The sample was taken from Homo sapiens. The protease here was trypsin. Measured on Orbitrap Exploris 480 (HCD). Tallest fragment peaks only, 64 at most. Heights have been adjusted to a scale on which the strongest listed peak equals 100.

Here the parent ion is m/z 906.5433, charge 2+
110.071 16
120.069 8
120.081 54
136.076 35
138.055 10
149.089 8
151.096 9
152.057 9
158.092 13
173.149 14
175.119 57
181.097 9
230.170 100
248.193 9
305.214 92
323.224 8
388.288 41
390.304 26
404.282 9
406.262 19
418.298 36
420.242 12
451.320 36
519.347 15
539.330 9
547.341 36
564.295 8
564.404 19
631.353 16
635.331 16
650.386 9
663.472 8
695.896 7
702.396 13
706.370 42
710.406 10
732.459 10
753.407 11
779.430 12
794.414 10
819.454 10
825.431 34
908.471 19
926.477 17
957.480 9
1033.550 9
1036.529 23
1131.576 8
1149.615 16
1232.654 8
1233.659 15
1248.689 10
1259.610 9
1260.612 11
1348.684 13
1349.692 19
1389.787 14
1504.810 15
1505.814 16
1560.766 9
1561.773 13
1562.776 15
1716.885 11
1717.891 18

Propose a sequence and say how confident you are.
(tmtpro)-TIMEEQLVLK(tmtpro)
Match probability: 0.99

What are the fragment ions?
whole tag at 305.214; b1 at 406.262; y1 at 451.320; b2 at 519.347; y2 at 564.404; b3 at 650.386; y3 at 663.472; b4 at 779.430; b5 at 908.471; b6 at 1036.529; b7 at 1149.615; b8 at 1248.689; y9-17 at 1389.787